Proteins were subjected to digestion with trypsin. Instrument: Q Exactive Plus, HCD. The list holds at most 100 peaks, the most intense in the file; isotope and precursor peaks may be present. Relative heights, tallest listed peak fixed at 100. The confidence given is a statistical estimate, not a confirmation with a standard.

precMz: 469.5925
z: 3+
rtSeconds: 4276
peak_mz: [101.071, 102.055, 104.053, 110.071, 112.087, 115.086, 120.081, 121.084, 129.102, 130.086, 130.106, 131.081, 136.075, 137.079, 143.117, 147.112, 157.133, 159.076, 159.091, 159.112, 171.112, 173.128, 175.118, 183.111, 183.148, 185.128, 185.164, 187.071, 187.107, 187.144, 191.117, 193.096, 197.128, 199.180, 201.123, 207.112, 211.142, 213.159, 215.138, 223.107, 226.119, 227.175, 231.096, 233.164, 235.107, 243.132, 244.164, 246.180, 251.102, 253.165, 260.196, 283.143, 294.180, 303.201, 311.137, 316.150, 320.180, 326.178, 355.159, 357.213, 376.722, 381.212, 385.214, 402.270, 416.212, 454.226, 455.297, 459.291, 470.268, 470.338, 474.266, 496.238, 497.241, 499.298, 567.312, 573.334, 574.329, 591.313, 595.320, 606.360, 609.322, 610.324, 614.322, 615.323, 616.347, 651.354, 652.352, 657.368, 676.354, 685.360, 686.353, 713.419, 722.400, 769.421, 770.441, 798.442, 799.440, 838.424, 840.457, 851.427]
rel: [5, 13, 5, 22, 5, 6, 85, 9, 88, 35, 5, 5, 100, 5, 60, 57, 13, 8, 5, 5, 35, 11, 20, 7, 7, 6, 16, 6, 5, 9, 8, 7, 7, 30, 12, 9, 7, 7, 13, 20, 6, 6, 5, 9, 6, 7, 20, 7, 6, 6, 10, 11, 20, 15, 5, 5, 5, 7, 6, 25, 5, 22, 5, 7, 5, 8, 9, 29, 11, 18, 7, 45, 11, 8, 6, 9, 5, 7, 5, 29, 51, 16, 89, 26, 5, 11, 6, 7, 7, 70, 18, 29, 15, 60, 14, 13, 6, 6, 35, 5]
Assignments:
- 614.322: b6
- 129.102: y1-H2O
- 120.081: imm. F
- 685.360: b7
- 147.112: y1
- 609.322: y5
- 496.238: y4
- 130.086: y1-NH3
- 615.323: b6 13C
- 381.212: y3
- 294.180: y2
- 610.324: y5 13C
- 722.400: y6
- 798.442: b8
- 497.241: y4 13C
- 121.084: imm. F 13C
- 499.298: b5
- 657.368: a7
- 591.313: y5-H2O
- 253.165: b2-NH3
- 799.440: b8 13C
- 130.106: y1-H2O 13C
- 112.087: imm. R-NH3
- 316.150: internal-LN(deam)S
Peptide call: LRASADAILN(deam)SFK
Certainty: 99%
Mods: deamidation on N10; Monoisotopic mass: 1405.7565 Da; Mass error: -0.6 ppm; Precursor neutral mass: 1405.756 Da